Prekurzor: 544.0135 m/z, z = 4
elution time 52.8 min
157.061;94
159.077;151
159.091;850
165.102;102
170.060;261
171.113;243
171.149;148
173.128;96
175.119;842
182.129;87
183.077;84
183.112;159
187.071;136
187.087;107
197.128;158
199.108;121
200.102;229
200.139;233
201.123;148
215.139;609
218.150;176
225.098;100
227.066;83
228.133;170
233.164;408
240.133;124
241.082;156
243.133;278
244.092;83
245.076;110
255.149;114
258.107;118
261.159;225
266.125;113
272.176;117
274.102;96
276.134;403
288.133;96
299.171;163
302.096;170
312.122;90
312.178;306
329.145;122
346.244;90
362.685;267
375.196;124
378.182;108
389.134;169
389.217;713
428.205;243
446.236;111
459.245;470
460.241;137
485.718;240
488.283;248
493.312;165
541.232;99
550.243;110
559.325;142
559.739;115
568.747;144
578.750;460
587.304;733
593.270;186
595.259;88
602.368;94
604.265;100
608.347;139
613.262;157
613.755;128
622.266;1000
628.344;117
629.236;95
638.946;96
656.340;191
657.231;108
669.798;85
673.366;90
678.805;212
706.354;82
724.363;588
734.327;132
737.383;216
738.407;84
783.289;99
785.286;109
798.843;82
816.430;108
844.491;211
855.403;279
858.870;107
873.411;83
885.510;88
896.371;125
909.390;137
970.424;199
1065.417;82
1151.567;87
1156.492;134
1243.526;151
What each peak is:
622.266 y10^2+
175.119 y1
587.304 y4
389.217 b3
215.139 internal EL-CO
724.363 y5
459.245 y3
578.750 y9^2+
233.164 a2
276.134 internal FQ
312.178 y2
855.403 y6
243.133 internal EL
362.685 y5^2+
488.283 b4
428.205 y6^2+
171.113 internal VA
485.718 y7^2+
200.139 internal QV-CO
200.102 internal AQ
261.159 b2
678.805 y11^2+
970.424 y7
302.096 internal GED
228.133 internal QV
299.171 internal QVA
183.112 internal LS-H2O
613.262 y10-H2O^2+
159.077 internal GE-CO
1243.526 y10
201.123 internal LS
559.325 b5
187.071 internal GE
1156.492 y9
734.327 y12-H2O^2+
613.755 y10-NH3^2+
329.145 internal AQE
258.107 internal QE
266.125 internal HQ
446.236 internal FQVA
550.243 y8^2+
245.076 internal ED
816.430 b7
541.232 y8-H2O^2+
173.128 internal LS-CO
274.102 internal SGE
669.798 y11-H2O^2+
227.066 internal ED-H2O
798.843 y13-NH3^2+
Candidate: IFQVAQELSGEDMHQFHR with an M+1 precursor, 90%
Modifications: none
Formula: C95H142N28O29S
Theoretical neutral mass: 2171.0218 Da
Intensity explained: 65%
Backbone bonds with an ion: 15 of 17
Taxon: Homo sapiens
Precursor neutral mass: 2172.025 Da (M+1 peak)
Stretches of unproven order: I1-F2, Q6-E7

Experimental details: The sample was obtained from Homo sapiens. Sample details: clinical group: rheumatoid arthritis; material: CD8+ T cells; treatment: tocilizumab; time: 4 months; method: LC-MS/MS Q Exactive. The enzyme used for digestion was trypsin. Fragmentation technique: HCD.